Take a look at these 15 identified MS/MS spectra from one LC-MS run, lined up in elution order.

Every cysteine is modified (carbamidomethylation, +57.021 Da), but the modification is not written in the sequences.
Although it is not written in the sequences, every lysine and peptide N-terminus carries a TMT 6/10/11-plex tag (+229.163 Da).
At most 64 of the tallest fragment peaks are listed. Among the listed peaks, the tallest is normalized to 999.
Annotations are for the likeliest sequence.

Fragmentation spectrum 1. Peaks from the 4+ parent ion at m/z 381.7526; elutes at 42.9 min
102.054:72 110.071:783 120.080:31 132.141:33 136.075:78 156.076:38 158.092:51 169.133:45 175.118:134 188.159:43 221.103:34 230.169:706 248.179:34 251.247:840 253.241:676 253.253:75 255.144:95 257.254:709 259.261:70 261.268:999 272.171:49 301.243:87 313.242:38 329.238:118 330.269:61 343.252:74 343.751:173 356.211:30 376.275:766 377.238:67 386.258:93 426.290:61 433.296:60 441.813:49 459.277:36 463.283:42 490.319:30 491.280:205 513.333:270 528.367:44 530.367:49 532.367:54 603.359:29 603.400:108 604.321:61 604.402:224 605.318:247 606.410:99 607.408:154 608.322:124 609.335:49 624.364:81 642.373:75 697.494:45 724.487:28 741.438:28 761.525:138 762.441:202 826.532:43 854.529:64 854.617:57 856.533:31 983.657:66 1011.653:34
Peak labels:
- immonium H, 110.07
- y1, 376.28
- whole tag, 230.17
- y2, 513.33
- b2 2+, 343.75
- b1, 329.24
- a1, 301.24
- y3-H2O, 624.36
- y3, 642.37
- immonium E, 102.05
- a5, 983.66
- b4-NH3 2+, 433.30
- b4 2+, 441.81
- b5, 1011.65
- y4, 741.44
Leading candidate: VKPVEHK
Assignment confidence: 0.99
Lower-ranked matches: -

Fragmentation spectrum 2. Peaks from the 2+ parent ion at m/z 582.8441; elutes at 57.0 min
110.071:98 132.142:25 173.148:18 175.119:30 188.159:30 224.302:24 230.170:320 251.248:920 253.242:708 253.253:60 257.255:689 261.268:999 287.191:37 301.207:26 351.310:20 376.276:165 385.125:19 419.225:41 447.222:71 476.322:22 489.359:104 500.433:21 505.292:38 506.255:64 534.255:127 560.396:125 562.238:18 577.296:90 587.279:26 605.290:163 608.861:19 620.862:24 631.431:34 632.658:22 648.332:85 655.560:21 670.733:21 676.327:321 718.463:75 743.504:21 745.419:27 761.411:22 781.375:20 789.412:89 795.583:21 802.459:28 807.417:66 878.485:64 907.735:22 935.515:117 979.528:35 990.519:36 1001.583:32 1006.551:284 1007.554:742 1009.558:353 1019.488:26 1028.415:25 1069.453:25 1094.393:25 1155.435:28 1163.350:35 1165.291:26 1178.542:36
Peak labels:
- b5, 676.33
- whole tag, 230.17
- y1, 376.28
- b4, 605.29
- b3, 534.26
- y3, 560.40
- y2, 489.36
- a4, 577.30
- b6, 789.41
- a5, 648.33
- y5, 718.46
- b2, 447.22
- a3, 506.26
- a2, 419.23
- b1, 287.19
- y4, 631.43
- b4-H2O, 587.28
- a6, 761.41
Leading candidate: GCSAALK
Assignment confidence: 0.99
Lower-ranked matches: -

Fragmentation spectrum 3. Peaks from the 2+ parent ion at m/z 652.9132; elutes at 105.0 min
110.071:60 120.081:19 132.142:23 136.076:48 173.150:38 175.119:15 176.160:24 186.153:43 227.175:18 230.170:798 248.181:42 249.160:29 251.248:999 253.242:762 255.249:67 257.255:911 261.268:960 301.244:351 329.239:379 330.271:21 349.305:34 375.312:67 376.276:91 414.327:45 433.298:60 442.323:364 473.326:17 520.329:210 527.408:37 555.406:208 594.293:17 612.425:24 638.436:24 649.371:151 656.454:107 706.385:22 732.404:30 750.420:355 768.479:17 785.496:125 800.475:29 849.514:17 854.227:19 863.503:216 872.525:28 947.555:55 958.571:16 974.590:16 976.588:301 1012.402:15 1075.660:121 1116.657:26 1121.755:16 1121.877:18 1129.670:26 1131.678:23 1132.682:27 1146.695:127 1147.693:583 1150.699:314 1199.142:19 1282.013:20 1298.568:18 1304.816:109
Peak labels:
- whole tag, 230.17
- b1, 329.24
- b2, 442.32
- y5, 750.42
- a1, 301.24
- y7, 976.59
- y6, 863.50
- y3, 520.33
- b3, 555.41
- y4, 649.37
- b5, 785.50
- p, 1304.82
- b4, 656.45
- y1, 376.28
- y2, 433.30
- a2, 414.33
- a3, 527.41
- y5-H2O, 732.40
- b6, 872.53
- y7-H2O, 958.57
Leading candidate: VLLTESGK
Assignment confidence: 0.99
Lower-ranked matches: -

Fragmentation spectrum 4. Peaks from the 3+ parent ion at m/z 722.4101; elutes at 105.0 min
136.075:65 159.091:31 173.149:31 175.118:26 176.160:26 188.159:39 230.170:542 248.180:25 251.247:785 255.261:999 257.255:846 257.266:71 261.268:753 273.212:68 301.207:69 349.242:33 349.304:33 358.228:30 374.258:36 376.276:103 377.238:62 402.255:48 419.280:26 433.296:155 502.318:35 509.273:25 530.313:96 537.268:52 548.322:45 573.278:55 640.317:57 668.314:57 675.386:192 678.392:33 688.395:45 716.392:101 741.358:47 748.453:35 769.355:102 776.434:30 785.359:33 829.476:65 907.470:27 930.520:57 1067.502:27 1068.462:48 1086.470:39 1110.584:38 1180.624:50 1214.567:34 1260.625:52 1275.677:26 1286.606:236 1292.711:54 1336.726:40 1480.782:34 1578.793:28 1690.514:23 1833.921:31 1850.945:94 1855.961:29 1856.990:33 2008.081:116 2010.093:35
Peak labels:
- whole tag, 230.17
- y2, 433.30
- y1, 376.28
- b4, 716.39
- b3, 530.31
- b1, 301.21
- a1, 273.21
- b5, 829.48
- b6, 930.52
- b2, 402.26
- y3, 548.32
- a4, 688.40
- a2, 374.26
- a3, 502.32
- immonium W, 159.09
Leading candidate: ATQWLTSQDKDGK
Assignment confidence: 0.90
Lower-ranked matches: -

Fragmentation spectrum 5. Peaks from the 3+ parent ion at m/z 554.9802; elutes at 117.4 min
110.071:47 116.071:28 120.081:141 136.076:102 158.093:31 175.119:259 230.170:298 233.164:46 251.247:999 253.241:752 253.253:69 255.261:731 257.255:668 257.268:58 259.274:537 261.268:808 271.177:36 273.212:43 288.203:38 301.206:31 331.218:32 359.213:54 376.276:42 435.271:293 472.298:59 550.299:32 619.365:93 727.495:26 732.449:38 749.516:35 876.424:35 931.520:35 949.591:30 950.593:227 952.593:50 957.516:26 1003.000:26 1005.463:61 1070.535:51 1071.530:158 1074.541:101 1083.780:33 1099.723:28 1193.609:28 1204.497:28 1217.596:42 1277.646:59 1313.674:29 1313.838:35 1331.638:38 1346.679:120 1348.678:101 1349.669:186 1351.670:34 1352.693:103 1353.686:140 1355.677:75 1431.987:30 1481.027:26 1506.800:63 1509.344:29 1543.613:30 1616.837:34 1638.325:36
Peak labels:
- whole tag, 230.17
- y3, 435.27
- y1, 175.12
- immonium F, 120.08
- immonium Y, 136.08
- y7, 1005.46
- a1, 273.21
- y2, 288.20
- y2-NH3, 271.18
- y6, 876.42
- y4, 550.30
- b1, 301.21
- y1-NH3, 158.09
Leading candidate: AKEYYDFLR
Assignment confidence: 0.90
Lower-ranked matches: -

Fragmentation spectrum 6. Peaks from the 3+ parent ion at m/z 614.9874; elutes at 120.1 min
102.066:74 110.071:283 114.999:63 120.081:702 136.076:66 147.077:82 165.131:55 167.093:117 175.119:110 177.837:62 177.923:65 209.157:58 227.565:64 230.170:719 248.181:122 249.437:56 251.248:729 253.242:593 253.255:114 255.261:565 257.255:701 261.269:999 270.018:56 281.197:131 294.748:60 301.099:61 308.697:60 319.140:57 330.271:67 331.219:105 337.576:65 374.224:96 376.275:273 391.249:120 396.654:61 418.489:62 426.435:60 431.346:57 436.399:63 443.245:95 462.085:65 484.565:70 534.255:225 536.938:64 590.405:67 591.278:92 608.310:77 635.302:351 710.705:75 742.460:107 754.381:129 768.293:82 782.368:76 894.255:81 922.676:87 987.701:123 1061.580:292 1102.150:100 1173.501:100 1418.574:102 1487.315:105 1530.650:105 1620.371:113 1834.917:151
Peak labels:
- whole tag, 230.17
- immonium F, 120.08
- b4, 635.30
- y7, 1061.58
- b3, 534.26
- a5, 754.38
- b2, 374.22
- y1, 147.08
- b5, 782.37
Leading candidate: SGCTFPEKPSFQ
Assignment confidence: 0.90
Lower-ranked matches: -

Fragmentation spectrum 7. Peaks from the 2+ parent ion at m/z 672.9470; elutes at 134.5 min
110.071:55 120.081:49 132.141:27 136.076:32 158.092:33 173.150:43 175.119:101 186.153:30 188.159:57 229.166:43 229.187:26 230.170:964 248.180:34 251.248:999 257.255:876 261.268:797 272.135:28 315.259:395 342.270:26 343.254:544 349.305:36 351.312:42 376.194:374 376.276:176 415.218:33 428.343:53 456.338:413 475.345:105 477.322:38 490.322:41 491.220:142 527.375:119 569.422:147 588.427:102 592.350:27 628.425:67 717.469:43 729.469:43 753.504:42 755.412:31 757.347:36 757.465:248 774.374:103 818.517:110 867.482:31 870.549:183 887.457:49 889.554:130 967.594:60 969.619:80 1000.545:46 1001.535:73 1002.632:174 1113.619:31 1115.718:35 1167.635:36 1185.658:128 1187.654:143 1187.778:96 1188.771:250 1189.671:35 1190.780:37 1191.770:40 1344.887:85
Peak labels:
- whole tag, 230.17
- b1, 343.25
- b2, 456.34
- a1, 315.26
- b5, 757.47
- b6, 870.55
- y1, 376.28
- y7, 1002.63
- y6, 889.55
- b3, 527.38
- y5, 818.52
- y2, 475.35
- y3, 588.43
- p, 1344.89
- b7, 969.62
- b4, 628.43
- a2, 428.34
- y4, 717.47
- a5, 729.47
- internal-LATE, 415.22
Leading candidate: ILATEIVK
Assignment confidence: 0.99
Lower-ranked matches: -

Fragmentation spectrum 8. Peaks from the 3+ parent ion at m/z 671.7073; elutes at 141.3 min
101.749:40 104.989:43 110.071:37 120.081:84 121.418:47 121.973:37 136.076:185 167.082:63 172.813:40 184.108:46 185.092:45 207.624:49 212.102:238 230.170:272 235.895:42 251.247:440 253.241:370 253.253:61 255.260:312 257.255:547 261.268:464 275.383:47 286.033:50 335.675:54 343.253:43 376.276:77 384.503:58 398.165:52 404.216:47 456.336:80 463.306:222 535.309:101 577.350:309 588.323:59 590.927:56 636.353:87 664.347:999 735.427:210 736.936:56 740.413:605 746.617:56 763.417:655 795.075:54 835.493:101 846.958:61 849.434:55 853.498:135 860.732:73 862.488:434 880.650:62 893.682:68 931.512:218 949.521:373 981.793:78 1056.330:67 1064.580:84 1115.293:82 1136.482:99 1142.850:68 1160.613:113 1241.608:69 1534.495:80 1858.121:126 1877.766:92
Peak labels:
- b4, 664.35
- b5, 763.42
- y4, 740.41
- b6, 862.49
- b7, 949.52
- y3, 577.35
- whole tag, 230.17
- internal-PN, 212.10
- y2, 463.31
- b7-H2O, 931.51
- a5, 735.43
- immonium Y, 136.08
- y5, 853.50
- b9, 1160.61
- y5-H2O, 835.49
- b3, 535.31
- a4, 636.35
- immonium F, 120.08
- y7, 1064.58
- y1, 376.28
- internal-SP-H2O, 167.08
- internal-PN-CO, 184.11
- internal-SP, 185.09
Leading candidate: GFTEVVSPNIYNSK
Assignment confidence: 0.99
Lower-ranked matches: -

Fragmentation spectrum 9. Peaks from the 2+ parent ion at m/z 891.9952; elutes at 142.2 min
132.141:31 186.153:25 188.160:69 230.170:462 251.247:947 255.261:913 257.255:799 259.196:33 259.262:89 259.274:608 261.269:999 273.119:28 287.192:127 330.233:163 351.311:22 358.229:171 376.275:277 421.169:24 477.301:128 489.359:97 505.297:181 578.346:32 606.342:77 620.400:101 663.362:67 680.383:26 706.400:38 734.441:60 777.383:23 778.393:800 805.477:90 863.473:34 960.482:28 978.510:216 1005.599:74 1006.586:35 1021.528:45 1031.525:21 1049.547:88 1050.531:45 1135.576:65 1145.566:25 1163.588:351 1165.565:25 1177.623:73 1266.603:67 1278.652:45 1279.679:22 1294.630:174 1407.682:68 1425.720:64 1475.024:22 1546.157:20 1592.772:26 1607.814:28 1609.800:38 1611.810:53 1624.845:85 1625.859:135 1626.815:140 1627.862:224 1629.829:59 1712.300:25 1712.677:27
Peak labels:
- b6, 778.39
- whole tag, 230.17
- b10, 1163.59
- y1, 376.28
- b8, 978.51
- b3, 505.30
- b11, 1294.63
- b2, 358.23
- a2, 330.23
- a3, 477.30
- b1, 287.19
- y3, 620.40
- y2, 489.36
- y5, 805.48
- b9, 1049.55
- b4, 606.34
- y7, 1005.60
- b5, 663.36
- y4, 734.44
- a1, 259.20
- a4, 578.35
- internal-SAN, 273.12
- internal-FTGD, 421.17
- b9-H2O, 1031.53
Leading candidate: GAFTGDISANMIK
Assignment confidence: 0.99
Lower-ranked matches: -

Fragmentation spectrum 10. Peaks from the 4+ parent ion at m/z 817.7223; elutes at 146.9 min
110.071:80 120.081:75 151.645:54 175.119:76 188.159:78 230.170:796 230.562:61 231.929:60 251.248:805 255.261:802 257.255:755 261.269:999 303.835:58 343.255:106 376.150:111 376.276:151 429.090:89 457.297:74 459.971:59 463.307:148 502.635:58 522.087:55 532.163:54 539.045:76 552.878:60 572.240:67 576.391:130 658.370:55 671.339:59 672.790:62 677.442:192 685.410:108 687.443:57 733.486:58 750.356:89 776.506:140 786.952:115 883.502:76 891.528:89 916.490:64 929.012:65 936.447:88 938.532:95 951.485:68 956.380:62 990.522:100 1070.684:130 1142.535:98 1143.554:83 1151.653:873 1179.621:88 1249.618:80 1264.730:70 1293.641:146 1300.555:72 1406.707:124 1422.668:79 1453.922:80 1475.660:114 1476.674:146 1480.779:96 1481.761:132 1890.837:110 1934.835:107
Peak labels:
- y8, 1151.65
- whole tag, 230.17
- y4, 677.44
- y1, 376.28
- y2, 463.31
- y5, 776.51
- b6, 1070.68
- y3, 576.39
- y6, 891.53
- y9, 1264.73
Leading candidate: KVGEVVMDDSQKIPYDVTLSK
Assignment confidence: 0.90
Lower-ranked matches: -

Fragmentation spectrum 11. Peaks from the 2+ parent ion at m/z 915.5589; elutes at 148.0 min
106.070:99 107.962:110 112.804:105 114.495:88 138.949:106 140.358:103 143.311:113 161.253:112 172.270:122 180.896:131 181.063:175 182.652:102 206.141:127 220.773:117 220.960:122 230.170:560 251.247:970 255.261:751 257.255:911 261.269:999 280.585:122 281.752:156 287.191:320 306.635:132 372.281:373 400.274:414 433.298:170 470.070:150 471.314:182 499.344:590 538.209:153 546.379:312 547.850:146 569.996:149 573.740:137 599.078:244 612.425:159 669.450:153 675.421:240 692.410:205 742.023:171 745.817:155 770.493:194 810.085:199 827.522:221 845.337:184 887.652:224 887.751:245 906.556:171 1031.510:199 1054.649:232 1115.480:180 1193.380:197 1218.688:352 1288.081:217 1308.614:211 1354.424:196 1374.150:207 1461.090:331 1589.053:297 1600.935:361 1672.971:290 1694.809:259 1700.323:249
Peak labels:
- b3, 499.34
- whole tag, 230.17
- b2, 400.27
- a2, 372.28
- y10, 1218.69
- b1, 287.19
- y3, 546.38
- y4, 675.42
- b9, 1054.65
- b7, 827.52
- b6, 770.49
- p-H2O 2+, 906.56
- y2, 433.30
- b4, 612.43
- b5, 669.45
Leading candidate: GIVIGTGLNTEIGK
Assignment confidence: 0.99
Lower-ranked matches: -

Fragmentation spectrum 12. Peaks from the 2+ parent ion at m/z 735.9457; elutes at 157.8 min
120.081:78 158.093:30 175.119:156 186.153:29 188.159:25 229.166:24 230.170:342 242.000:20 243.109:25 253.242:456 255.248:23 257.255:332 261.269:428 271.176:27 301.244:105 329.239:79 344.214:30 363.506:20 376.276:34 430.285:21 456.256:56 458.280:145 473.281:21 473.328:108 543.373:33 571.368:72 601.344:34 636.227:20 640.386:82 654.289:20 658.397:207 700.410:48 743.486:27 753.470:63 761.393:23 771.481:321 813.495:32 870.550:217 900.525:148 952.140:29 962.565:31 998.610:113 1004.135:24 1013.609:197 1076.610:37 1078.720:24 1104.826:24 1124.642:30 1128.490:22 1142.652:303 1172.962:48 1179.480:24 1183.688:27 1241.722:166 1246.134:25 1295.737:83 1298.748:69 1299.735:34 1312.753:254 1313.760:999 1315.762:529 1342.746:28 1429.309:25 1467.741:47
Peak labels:
- whole tag, 230.17
- b5, 771.48
- y10, 1142.65
- b6, 870.55
- b4, 658.40
- y9, 1013.61
- y1, 175.12
- y8, 900.53
- b2, 458.28
- b7, 998.61
- a1, 301.24
- b4-H2O, 640.39
- b1, 329.24
- b3, 571.37
- b5-H2O, 753.47
- y4-NH3, 456.26
- y6, 700.41
- y5, 601.34
- a3, 543.37
- y7, 813.50
- y10-H2O, 1124.64
- y1-NH3, 158.09
- y2-NH3, 271.18
- a5, 743.49
- b9, 1183.69
- a2, 430.29
- y4, 473.28
Leading candidate: VELSLVQNALR
Assignment confidence: 0.99
Lower-ranked matches: -

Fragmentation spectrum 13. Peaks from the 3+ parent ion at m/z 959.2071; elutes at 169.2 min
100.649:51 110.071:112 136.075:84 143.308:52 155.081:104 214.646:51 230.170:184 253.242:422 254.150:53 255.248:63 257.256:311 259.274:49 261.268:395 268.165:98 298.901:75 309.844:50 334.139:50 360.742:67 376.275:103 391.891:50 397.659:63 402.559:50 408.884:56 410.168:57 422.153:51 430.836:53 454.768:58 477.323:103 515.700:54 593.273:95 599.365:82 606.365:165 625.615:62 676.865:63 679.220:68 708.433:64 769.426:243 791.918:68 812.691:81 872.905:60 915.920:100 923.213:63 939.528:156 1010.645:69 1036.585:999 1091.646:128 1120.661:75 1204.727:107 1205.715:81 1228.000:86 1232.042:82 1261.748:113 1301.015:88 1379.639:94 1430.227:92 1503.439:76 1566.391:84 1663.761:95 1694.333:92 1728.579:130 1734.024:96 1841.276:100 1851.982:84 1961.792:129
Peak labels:
- y7, 1036.59
- y4, 769.43
- whole tag, 230.17
- y3, 606.37
- y6, 939.53
- b5, 1091.65
- b7, 1261.75
- b6, 1204.73
- y1, 376.28
- y2, 477.32
- internal-PGI, 268.17
- immonium Y, 136.08
- internal-VPG, 254.15
Leading candidate: DKFELIGQSYTVPGIYETK
Assignment confidence: 0.99
Lower-ranked matches: -

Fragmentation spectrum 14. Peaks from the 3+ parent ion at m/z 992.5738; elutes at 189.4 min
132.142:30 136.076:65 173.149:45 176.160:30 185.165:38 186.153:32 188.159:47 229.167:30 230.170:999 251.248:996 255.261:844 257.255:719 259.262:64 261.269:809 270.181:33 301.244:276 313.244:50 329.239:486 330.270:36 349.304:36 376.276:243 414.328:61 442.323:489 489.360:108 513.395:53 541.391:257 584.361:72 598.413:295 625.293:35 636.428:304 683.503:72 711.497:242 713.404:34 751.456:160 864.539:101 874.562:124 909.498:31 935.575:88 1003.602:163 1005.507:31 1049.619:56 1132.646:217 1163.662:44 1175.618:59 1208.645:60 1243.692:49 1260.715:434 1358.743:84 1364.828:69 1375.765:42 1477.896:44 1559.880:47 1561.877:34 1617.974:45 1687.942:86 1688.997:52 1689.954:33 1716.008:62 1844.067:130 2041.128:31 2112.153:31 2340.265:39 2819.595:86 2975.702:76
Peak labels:
- whole tag, 230.17
- b2, 442.32
- b1, 329.24
- y9, 1260.72
- y3, 636.43
- b4, 598.41
- a1, 301.24
- b3, 541.39
- y1, 376.28
- b5, 711.50
- b8, 1132.65
- b7, 1003.60
- y4, 751.46
- y12, 1844.07
- b6, 874.56
- y2, 489.36
- y5, 864.54
- y6, 935.58
- b10, 1358.74
- p, 2975.70
- internal-PEK, 584.36
- a5, 683.50
- immonium Y, 136.08
- b11, 1716.01
- a2, 414.33
- y7, 1049.62
- a3, 513.40
- y9-NH3, 1243.69
- y10, 1617.97
- y8, 1163.66
- internal-PNNALD, 625.29
- internal-EPEK, 713.40
- internal-LVG, 270.18
- internal-PEKPNN, 909.50
- b14, 2041.13
Leading candidate: VLVGLYEEPEKPNNALDFLK
Assignment confidence: 0.99
Lower-ranked matches: -

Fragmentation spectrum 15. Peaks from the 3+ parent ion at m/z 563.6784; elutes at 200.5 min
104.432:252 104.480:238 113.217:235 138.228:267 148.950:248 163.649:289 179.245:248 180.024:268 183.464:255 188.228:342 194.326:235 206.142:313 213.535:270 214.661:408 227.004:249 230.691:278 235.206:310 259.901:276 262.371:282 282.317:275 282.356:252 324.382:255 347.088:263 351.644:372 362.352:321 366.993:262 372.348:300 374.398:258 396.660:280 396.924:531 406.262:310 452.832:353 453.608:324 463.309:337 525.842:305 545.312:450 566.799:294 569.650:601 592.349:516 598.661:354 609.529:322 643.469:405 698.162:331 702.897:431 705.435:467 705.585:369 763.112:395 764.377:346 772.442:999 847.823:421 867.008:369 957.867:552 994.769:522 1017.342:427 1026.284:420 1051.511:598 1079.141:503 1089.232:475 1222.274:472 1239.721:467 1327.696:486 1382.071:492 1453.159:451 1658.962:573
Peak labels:
- b5, 772.44
- y3, 592.35
- y4, 705.44
- b3, 545.31
- y2, 463.31
Leading candidate: SDILNLVLESK
Assignment confidence: 0.90
Lower-ranked matches: -

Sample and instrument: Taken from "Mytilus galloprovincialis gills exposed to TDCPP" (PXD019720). The sample was sourced from Mytilus galloprovincialis. Mediterranean mussels were exposed for 7 and 28 days to seawater (control), an acetone solvent control, or 10 µg/L of the flame retardant TDCPP, and their gill proteomes were compared. Gill protein pools from the six treatments were labelled with TMT 6-plex, with one pool per treatment in each of three multiplexed experiments. Each experiment was split into eight high-pH reversed-phase fractions. Conditions of this sample: run type: fraction series; material: gills; mixed conditions: control, solvent control (acetone) and TDCPP 10 µg/L at 7 and 28 days; extract: high pH reversed-phase peptide fraction; fraction: fraction 6. Proteolytic enzyme: trypsin. Acquisition instrument: LTQ Orbitrap Elite.